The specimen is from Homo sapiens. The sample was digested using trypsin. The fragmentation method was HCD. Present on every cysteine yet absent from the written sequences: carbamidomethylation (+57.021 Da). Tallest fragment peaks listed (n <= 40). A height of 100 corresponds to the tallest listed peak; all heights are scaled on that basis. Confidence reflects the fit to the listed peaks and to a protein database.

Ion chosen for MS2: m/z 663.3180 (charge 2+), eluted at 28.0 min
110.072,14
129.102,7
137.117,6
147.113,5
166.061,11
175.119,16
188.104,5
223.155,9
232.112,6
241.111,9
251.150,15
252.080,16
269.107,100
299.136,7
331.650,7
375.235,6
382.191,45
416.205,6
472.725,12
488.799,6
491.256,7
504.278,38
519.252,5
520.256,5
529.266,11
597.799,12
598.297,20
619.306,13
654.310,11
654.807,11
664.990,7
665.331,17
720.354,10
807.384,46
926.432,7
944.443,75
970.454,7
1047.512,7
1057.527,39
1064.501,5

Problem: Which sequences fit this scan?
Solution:
1) MHIHSTN(+0.98)EVTR (confident)

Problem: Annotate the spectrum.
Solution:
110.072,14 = immonium H
129.102,7 = none
137.117,6 = none
147.113,5 = none
166.061,11 = none
175.119,16 = y1
188.104,5 = none
223.155,9 = internal-HI-CO
232.112,6 = none
241.111,9 = a2
251.150,15 = internal-HI
252.080,16 = none
269.107,100 = b2
299.136,7 = none
331.650,7 = none
375.235,6 = y3
382.191,45 = b3
416.205,6 = none
472.725,12 = y8++
488.799,6 = none
491.256,7 = a4
504.278,38 = y4
519.252,5 = b4
520.256,5 = none
529.266,11 = y9++
597.799,12 = y10++
598.297,20 = none
619.306,13 = y5
654.310,11 = precursor-H2O++
654.807,11 = precursor-NH3++
664.990,7 = none
665.331,17 = none
720.354,10 = y6
807.384,46 = y7
926.432,7 = y8-H2O
944.443,75 = y8
970.454,7 = none
1047.512,7 = none
1057.527,39 = y9
1064.501,5 = none

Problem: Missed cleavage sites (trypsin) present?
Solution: None.

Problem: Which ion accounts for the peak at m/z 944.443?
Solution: The m/z 944.443 peak is y8, meaning the last 8 residues (HSTNEVTR), charge 1+.

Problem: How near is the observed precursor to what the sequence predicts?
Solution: The calculated m/z comes out at 663.3170, for an error of +1.6 ppm.